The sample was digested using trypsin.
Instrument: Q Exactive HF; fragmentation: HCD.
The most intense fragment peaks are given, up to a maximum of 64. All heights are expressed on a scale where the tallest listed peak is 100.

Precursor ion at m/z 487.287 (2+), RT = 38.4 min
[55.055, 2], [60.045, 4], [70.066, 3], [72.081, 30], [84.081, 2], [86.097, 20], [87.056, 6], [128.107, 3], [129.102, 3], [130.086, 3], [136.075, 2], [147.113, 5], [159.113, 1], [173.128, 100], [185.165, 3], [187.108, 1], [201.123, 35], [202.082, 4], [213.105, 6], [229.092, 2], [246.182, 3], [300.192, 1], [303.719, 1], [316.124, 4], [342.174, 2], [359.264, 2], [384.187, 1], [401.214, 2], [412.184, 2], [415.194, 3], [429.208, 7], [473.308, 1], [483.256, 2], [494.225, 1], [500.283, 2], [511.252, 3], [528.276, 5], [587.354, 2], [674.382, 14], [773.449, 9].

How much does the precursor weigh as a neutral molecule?
From (m/z − 1.00728) × 2 we get 972.559 Da.

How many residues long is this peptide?
A total of 9 residues.

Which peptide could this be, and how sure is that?
SLVSNNLVK (99%)

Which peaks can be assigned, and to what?
a2 = 173.128 | b2 = 201.123 | immonium V = 72.081 | immonium L/I = 86.097 | y6 = 674.382 | y7 = 773.449 | internal SNNL = 429.208 | immonium N = 87.056 | y1 = 147.113 | internal SNN = 316.124 | internal SN = 202.082 | a1 = 60.045 | y2 = 246.182 | internal VSNN = 415.194 | y1-17 = 130.086 | y1-18 = 129.102 | y5 = 587.354 | immonium K-17 = 84.081 | internal NNL = 342.174 | y3 = 359.264 | b5-18 = 483.256 | internal NN = 229.092 | b3 = 300.192 | internal VS = 187.108 | internal VS-28 = 159.113 | y4 = 473.308

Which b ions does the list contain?
b2 and b3.

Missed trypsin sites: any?
No.

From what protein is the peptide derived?
Periplasmic component (OppA) (R53137_KAKDMLNK_01432, A0ABM9N0L3), residues 338 to 346; it is shared, with other genes numbering 1.